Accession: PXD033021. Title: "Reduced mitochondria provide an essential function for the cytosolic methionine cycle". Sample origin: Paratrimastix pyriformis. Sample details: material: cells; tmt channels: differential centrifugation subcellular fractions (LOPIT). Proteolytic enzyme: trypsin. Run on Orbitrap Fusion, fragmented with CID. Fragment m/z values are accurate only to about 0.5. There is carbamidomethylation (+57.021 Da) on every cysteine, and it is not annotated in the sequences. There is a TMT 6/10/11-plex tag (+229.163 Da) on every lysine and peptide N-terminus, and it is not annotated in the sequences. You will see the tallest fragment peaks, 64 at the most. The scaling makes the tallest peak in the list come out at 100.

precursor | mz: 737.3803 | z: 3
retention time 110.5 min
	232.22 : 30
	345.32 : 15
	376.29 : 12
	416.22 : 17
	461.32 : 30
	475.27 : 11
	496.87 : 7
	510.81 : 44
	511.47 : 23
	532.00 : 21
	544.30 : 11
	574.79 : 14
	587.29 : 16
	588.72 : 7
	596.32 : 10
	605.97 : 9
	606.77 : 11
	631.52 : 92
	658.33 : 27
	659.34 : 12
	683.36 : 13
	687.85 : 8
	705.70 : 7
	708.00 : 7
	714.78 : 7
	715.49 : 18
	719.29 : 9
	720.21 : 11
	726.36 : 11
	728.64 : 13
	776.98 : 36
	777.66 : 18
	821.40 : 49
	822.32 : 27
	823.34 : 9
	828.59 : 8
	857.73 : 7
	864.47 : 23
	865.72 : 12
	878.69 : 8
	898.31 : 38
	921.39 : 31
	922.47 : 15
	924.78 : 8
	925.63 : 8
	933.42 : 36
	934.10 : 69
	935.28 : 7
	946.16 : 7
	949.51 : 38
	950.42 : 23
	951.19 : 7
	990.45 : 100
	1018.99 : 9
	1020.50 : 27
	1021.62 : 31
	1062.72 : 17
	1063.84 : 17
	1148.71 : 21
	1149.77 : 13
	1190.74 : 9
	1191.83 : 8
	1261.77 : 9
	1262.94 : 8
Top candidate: MM(+15.99)QDLGVQIQYNQALGR (prob. 0.55); alternatively M(+15.99)MQDLGVQIQYNQALGR (prob. 0.40)
Positional isomers that this scan does not fully resolve.
Measured neutral mass: 2209.119 Da
Annotated peaks for the leading candidate: 232.22 y2, 345.32 y3, 376.29 b4^2, 416.22 y4, 461.32 b6^2, 475.27 y8^2, 510.81 b7^2, 532.00 y9^2, 544.30 y5, 574.79 b8^2, 631.52 b9^2, 658.33 y6, 659.34 y6 M+1, 776.98 b11^2, 821.40 y7, 822.32 y7 M+1, 864.47 b5, 898.31 b13^2, 921.39 b6, 922.47 b6 M+1, 925.63 y16^2, 933.42 b14^2, 949.51 y8, 950.42 y8 M+1, 990.45 b15^2, 1018.99 b16^2, 1020.50 b7, 1190.74 y10, 1191.83 y10 M+1, 1261.77 b9, 1262.94 b9 M+1